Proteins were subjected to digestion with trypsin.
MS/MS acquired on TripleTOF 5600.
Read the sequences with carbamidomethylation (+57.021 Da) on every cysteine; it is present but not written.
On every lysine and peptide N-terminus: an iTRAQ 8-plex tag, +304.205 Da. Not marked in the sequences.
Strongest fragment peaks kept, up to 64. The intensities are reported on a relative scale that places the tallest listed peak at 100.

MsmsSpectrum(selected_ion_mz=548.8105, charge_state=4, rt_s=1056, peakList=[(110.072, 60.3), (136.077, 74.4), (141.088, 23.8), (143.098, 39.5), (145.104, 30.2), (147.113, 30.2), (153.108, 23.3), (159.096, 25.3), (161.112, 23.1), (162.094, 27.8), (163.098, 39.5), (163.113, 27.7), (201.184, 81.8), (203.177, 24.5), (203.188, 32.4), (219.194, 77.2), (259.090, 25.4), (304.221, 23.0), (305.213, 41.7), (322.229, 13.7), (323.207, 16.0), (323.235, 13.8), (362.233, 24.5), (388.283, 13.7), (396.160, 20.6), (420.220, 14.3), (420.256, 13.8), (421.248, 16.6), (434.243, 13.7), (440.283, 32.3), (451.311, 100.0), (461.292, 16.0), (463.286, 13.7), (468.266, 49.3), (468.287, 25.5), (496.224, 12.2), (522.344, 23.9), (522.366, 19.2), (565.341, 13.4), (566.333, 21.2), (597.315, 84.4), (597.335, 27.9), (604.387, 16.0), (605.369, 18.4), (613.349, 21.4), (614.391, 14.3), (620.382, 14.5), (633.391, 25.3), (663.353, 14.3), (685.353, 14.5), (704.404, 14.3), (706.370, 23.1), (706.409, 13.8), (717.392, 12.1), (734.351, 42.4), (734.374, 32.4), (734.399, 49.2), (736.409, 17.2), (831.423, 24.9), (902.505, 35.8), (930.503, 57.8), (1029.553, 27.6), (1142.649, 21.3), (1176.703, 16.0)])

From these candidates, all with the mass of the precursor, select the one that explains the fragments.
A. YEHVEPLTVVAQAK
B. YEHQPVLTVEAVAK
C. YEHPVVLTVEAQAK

YEHPVVLTVEAQAK, choice C. Count the b and y ions that match: 6 for A, 5 for B and 10 for C.

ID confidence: 99%
Explained peaks: immonium H 110.072; immonium Y 136.077; cleaved tag 305.213; a1 440.283; y1 451.311; b1 468.266; y2 522.366; b2 597.315; b8-H2O++ 613.349; y3-NH3 633.391; y4-NH3 704.404; a3 706.370; b3 734.374; b10++ 736.409; b4 831.423; a5 902.505; b5 930.503; b6 1029.553; b7 1142.649